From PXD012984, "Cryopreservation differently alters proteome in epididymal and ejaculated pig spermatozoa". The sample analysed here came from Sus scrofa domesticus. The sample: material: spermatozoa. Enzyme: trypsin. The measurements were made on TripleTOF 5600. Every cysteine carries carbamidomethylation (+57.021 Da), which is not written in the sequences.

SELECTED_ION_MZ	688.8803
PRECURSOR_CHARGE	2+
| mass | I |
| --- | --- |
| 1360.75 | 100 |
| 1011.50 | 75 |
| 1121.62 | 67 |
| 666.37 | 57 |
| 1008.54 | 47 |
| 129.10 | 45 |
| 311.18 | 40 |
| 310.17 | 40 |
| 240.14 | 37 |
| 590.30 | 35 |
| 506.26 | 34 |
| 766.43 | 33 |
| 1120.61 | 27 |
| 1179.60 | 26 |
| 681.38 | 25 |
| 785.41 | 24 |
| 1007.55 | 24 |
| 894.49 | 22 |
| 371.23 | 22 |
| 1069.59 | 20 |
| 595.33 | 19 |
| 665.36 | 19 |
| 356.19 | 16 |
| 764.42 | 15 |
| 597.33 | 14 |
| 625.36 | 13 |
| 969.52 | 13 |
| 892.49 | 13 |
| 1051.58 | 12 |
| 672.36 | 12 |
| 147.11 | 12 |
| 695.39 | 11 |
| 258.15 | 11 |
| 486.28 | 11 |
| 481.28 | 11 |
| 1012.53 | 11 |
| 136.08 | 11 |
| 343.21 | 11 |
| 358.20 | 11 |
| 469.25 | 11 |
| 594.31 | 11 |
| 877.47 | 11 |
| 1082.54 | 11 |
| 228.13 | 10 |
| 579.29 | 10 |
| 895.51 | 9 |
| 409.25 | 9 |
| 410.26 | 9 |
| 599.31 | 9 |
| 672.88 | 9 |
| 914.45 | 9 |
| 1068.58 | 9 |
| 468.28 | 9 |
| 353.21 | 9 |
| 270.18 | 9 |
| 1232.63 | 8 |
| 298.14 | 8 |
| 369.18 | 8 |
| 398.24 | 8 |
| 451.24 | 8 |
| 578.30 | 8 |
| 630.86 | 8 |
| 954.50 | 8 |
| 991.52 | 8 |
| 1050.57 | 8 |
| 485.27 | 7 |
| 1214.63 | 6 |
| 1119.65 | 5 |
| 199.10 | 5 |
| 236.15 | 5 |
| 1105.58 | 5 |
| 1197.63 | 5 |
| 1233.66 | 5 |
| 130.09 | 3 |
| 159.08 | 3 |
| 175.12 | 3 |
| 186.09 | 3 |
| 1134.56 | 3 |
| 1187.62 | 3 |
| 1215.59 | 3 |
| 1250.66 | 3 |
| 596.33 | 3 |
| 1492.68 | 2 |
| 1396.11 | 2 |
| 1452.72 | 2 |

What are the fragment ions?
y1-H2O at 129.10, y1-NH3 at 130.09, immonium Y at 136.08, y1 at 147.11, b2-H2O at 240.14, b2 at 258.15, y2 at 310.17, b3-H2O at 353.21, b3 at 371.23, y3 at 409.25, b4 at 485.27, y5 at 594.31, y6 at 665.36, y7 at 764.42, y8 at 892.49, b10-NH3 at 1050.57

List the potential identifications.
EKLNQVANAVYK - 0.99

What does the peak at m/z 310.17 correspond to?
You are looking at y2 at m/z 310.17, which corresponds to the last 2 residues (YK), charge 1+.

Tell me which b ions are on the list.
b2, b3 and b4.

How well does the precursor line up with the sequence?
Taking 688.8803 as the calculated m/z, the error equals +0.1 ppm.

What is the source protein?
Izumo sperm-egg fusion protein 4 (A0A4X1VNQ0), residues 198 to 209; the same sequence is also encoded elsewhere (other genes: 9).